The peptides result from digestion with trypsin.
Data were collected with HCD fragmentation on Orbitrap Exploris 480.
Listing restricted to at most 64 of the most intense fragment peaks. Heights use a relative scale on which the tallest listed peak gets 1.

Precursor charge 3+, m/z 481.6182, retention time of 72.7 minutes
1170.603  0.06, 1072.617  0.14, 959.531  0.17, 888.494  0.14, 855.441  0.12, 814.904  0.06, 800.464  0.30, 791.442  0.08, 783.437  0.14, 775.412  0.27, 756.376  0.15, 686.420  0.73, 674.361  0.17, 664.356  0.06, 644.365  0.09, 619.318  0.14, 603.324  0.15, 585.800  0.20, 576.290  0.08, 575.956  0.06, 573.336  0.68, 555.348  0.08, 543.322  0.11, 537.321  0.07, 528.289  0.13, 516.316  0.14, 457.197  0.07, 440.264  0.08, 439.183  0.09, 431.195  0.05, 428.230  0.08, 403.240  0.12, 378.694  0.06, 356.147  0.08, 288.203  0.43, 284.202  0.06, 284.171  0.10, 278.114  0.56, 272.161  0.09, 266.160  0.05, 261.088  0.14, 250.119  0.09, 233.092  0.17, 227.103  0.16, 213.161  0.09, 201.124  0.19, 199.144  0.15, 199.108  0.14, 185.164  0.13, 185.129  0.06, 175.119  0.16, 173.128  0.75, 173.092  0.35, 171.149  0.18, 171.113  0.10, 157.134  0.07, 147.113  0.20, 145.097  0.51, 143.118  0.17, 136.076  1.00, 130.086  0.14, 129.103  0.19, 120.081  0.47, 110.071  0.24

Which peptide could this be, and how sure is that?
TAVVLALTAYGVHK
Conf.: confident

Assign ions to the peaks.
y1: 147.11
y2: 284.17
y4: 440.26
y5: 603.32
y6: 674.36
y7: 775.41
y8: 888.49
y9: 959.53
y10: 1072.62
b2: 173.09
b3: 272.16
b6: 555.35
y1-H2O: 129.10
y1-NH3: 130.09
y2-H2O: 266.16
a2: 145.10
Imm-H: 110.07
Imm-Y: 136.08
Apparently also in the isolation window: YNLGLDLR [z=2] - y1 175.12, b2 278.11, y2 288.20, y4 516.32, y5 573.34, y6 686.42, y7 800.46